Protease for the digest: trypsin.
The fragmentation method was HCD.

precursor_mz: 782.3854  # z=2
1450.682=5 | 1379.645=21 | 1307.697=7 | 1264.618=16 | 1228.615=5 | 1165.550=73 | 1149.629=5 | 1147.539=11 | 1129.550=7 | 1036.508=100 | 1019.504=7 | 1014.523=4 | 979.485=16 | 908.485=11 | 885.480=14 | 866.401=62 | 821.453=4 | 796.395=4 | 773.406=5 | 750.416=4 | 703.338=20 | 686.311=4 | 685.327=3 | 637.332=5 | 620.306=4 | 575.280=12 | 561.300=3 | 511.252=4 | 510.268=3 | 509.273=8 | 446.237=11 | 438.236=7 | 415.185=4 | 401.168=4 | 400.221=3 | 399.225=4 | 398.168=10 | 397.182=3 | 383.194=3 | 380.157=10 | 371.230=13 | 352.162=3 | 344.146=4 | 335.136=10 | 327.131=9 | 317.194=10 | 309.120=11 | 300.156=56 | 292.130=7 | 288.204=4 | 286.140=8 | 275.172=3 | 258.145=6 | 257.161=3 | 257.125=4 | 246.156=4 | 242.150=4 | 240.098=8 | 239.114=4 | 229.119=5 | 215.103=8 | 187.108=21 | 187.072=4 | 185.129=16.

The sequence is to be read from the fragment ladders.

The neutral mass is 1562.756 Da for the 2+ precursor at m/z 782.3854.

y ladder, read from the C-terminal end, beginning with water plus a proton (19.018):
y2 246.156: +227.138 = a mass that would fit A + R, or L/I + N, or Q + V
y3 317.194: +71.038 = A
y4 446.237: +129.043 = E
y5 575.280: +129.043 = E
y6 703.338: +128.058 = Q
y7 866.401: +163.063 = Y
y8 979.485: +113.084 = L/I
y9 1036.508: +57.023 = G
y10 1165.550: +129.042 = E
y11 1264.618: +99.068 = V
y12 1379.645: +115.027 = D
y13 1450.682: +71.037 = A
From the end of the y ladder to the whole peptide (MH+): 113.08 = L/I

b ladder from the N-terminus, baseline proton = 1.007:
b2 185.129: +184.122 = a mass that would fit A + L/I
b3 300.156: +115.027 = D
b4 399.225: +99.069 = V

That gives LADVEGLYQEEA[gap 227.138]; these steps do not settle the rest. Mass does not tell L from I, so L stands for either.

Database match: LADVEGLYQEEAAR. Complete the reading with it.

The gap of 227.138 is AR, calculated 227.138.
The whole peptide comes to 1562.758 Da, against 1562.756 measured.

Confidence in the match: 99%
Peak annotations: 185.129 = b2+ | 187.072 = internal AD | 187.108 = internal DV-CO | 215.103 = internal DV | 229.119 = internal VE | 246.156 = y2+ | 286.140 = internal ADV | 292.130 = internal YQ | 300.156 = b3+ | 317.194 = y3+ | 344.146 = internal DVE | 371.230 = a4+ | 399.225 = b4+ | 401.168 = internal DVEG | 415.185 = internal ADVE | 446.237 = y4+ | 575.280 = y5+ | 685.327 = y6-H2O+ | 686.311 = y6-NH3+ | 703.338 = y6+ | 866.401 = y7+ | 979.485 = y8+ | 1036.508 = y9+ | 1147.539 = y10-H2O+ | 1165.550 = y10+ | 1264.618 = y11+ | 1379.645 = y12+ | 1450.682 = y13+
Probable co-eluting peptide: QQSALQSAIQAYQK (2+), giving 257.125 = b2+ | 275.172 = y2+ | 438.236 = y3+ | 509.273 = y4+ | 637.332 = y5+ | 750.416 = y6+ | 821.453 = y7+ | 908.485 = y8+ | 1149.629 = y10+ | 1307.697 = y12+